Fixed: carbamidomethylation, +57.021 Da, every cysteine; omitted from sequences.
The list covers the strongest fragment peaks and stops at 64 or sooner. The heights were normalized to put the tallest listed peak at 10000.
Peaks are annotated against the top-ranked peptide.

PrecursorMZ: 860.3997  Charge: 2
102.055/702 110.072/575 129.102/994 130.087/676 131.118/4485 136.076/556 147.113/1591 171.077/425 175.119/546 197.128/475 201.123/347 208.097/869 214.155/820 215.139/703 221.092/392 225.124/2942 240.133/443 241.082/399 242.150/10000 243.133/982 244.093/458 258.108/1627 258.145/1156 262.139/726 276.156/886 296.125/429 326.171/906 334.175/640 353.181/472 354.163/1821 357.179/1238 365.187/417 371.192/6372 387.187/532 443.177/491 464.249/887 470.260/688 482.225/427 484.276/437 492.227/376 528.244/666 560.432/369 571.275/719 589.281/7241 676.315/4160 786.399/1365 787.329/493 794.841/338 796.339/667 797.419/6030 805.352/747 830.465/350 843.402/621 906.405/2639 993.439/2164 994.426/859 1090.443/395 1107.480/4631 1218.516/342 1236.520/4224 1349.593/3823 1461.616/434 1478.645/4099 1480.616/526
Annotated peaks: 147.113 [y1], 276.156 [y2], 492.227 [y4], 589.281 [y5], 676.315 [y6], 805.352 [y7], 906.405 [y8], 993.439 [y9], 1107.480 [y10], 1236.520 [y11], 1349.593 [y12], 1478.645 [y13], 242.150 [b2], 371.192 [b3], 484.276 [b4], 129.102 [y1-H2O], 130.087 [y1-NH3], 258.145 [y2-H2O], 387.187 [y3-H2O], 571.275 [y5-H2O], 1090.443 [y10-NH3], 1218.516 [y11-H2O], 1461.616 [y13-NH3], 225.124 [b2-NH3], 353.181 [b3-H2O], 354.163 [b3-NH3], 214.155 [a2], 215.139 [int. EL-CO], 243.133 [int. EL], 244.093 [int. EN], 258.108 [int. QE], 357.179 [int. LEN], 443.177 [int. PSEE], 102.055 [E immonium]
Suggested sequence: LQELENSTESPSEEK
Confidence: very strong
Molecular formula: C70H114N18O32 | Precursor mass error: +0.1 ppm | Explained intensity: 72% | Cleavages seen: 12 of 14 | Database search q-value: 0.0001 | Protein: Cytoskeleton-associated protein 4 (ckap4, Q6NW47) | Species: Danio rerio

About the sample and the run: Taxon: Danio rerio. Conditions of this sample: material: larval heads. Digestion of the proteins employed trypsin. The mass spectrometer used for acquisition was Q Exactive. Multiply charged fragments may be listed at their singly charged m/z, since the data were charge-deconvoluted.